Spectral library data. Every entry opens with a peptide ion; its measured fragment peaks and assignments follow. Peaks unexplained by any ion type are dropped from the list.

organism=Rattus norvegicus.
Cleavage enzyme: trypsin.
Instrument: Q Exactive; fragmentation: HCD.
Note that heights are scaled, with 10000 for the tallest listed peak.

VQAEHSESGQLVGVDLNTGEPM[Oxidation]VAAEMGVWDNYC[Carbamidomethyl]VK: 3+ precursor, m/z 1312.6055
216.099: 1393 internal NT
228.136: 1339 b2
245.096: 5711 internal PM[Oxidation]
344.164: 3565 internal PM[Oxidation]V
386.201: 1216 internal SGQL
406.210: 2189 y3
415.200: 3409 internal PM[Oxidation]VA
569.282: 1872 y4
615.278: 1533 internal PM[Oxidation]VAAE
683.317: 3670 y5
798.341: 3787 y6
868.388: 1487 b8
943.417: 1120 y16++
943.919: 1636 y16++ M+1
984.423: 5594 y7
1053.470: 4927 b10
1138.545: 1613 a11
1140.523: 5950 y9
1166.537: 5053 b11
1265.612: 10000 b12
1271.550: 4794 y10
1322.628: 1964 b13
1393.709: 1434 a14
1400.595: 4123 y11
1421.696: 4972 b14
1471.651: 6475 y12
1536.709: 2906 b15
1542.648: 6726 y13
1641.746: 2142 y14
1649.801: 2122 b16
1763.847: 1375 b17
1885.830: 5800 y16
2033.908: 1242 b20-NH3
2050.959: 7280 b20
Estimated confidence: 99%

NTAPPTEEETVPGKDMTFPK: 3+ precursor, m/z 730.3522
141.102: 747 internal AP-CO
147.113: 2141 y1
169.098: 1054 internal AP
186.124: 1118 internal GK
188.104: 2545 a2
198.088: 2459 b2-H2O
199.072: 3093 b2-NH3
216.098: 10000 b2
226.155: 843 y2-H2O
244.166: 5680 y2
269.124: 2319 b3-H2O
287.135: 1959 b3
391.234: 704 y3
554.242: 822 internal PPTEE
623.320: 1409 y5
738.350: 1268 y6
903.428: 1365 y16++
951.956: 4282 y17++
1020.514: 5182 y9
1349.682: 841 y12
Estimated confidence: 99%

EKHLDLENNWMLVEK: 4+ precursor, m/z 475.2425
147.113: 3341 y1
159.092: 10000 W immonium
240.135: 1243 b2-H2O
258.145: 3489 b2
276.156: 2907 y2
375.224: 2745 y3
488.308: 3489 y4
572.781: 1122 y9-H2O++
581.786: 5640 y9++
601.343: 1087 y5-H2O
605.301: 1208 b5-H2O
619.349: 2848 y5
623.315: 1215 b5
Estimated confidence: 99%

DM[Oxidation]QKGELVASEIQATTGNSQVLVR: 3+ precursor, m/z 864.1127
171.113: 916 internal VA
175.119: 4910 y1
186.124: 991 internal KG
199.071: 1282 b2-CH4SO
200.103: 1023 internal QA
217.083: 2072 internal SE
242.150: 1697 internal IQ
263.069: 817 b2
270.108: 1272 internal ASE-H2O
274.189: 2300 y2
288.118: 1169 internal ASE
387.272: 2225 y3
486.340: 879 y4
529.259: 1624 b10-H2O++
593.778: 941 b11-H2O++
614.400: 919 y5
701.428: 2111 y6
705.288: 1365 b6
815.470: 2869 y7
818.373: 2754 b7
872.497: 9082 y8
917.432: 2939 b8
924.474: 903 b9-CH4SO
973.541: 7402 y9
988.463: 2542 b9
1074.590: 10000 y10
1127.609: 1443 y11-H2O
1128.596: 1959 y11-NH3
1145.626: 8535 y11
1204.542: 4033 b11
1255.661: 1539 y12-H2O
1256.651: 2559 y12-NH3
1273.684: 5049 y12
1317.636: 1985 b12
Estimated confidence: 99%

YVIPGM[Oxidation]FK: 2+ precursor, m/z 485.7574
147.112: 2028 y1
235.144: 10000 a2
263.139: 5576 b2
294.181: 709 y2
298.147: 520 y5++
302.116: 1549 internal PGM[Oxidation]
434.239: 515 y4-CH4SO
449.186: 511 internal PGM[Oxidation]F
531.291: 4297 y5-CH4SO
595.289: 6089 y5
644.377: 1343 y6-CH4SO
708.373: 1976 y6
Estimated confidence: 90%